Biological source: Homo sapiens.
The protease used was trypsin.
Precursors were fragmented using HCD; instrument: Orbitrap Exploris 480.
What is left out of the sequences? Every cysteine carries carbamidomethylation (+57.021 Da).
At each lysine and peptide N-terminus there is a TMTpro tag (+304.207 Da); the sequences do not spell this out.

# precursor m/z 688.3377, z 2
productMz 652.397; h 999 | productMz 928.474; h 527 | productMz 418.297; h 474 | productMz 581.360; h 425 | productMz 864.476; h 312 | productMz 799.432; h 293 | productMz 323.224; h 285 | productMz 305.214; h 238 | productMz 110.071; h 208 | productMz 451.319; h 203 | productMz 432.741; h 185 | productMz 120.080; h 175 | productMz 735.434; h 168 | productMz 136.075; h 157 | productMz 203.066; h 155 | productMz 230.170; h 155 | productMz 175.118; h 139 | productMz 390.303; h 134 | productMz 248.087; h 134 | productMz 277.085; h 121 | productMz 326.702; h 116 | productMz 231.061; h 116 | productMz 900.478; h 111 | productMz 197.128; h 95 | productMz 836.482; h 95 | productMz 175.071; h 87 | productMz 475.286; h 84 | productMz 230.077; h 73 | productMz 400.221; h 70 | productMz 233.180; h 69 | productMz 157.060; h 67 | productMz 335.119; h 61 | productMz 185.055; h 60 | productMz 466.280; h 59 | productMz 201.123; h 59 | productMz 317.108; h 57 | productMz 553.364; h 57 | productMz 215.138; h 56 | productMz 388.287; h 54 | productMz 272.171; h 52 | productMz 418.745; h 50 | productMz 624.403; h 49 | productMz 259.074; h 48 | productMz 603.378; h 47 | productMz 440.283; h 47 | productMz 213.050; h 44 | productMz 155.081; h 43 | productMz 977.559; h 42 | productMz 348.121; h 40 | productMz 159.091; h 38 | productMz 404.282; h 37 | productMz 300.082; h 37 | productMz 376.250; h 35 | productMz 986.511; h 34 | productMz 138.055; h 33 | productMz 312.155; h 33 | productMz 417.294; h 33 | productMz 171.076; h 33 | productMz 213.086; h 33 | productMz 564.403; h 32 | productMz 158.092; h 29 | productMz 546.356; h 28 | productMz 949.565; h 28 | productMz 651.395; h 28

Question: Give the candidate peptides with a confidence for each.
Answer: IYAM[Oxidation]EISDN
How sure: 99%

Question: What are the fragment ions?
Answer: 652.397 [b3], 928.474 [b5], 418.297 [b1], 581.360 [b2], 864.476 [b5-CH4SO], 799.432 [b4], 305.214 [cleaved tag], 735.434 [b4-CH4SO], 136.075 [Y immonium], 203.066 [internal SD], 390.303 [a1], 248.087 [y2], 277.085 [internal M[Oxidation]E], 231.061 [y2-NH3], 900.478 [a5], 175.071 [internal SD-CO], 230.077 [y2-H2O], 335.119 [y3], 185.055 [internal SD-H2O], 201.123 [internal IS], 317.108 [y3-H2O], 553.364 [a2], 624.403 [a3], 259.074 [internal M[Oxidation]E-H2O], 977.559 [b6-CH4SO], 348.121 [internal AM[Oxidation]E]

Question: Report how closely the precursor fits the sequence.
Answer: Calculated m/z 688.3404 implies an error of -3.9 ppm.

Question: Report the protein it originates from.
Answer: Adipocyte enhancer-binding protein 1 (AEBP1, Q8IUX7), residues 599 to 607.

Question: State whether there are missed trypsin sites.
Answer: Count: 0.

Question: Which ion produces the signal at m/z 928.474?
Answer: The peak at m/z 928.474 comes from b5, that is, the first 5 residues (IYAME), charge 1+.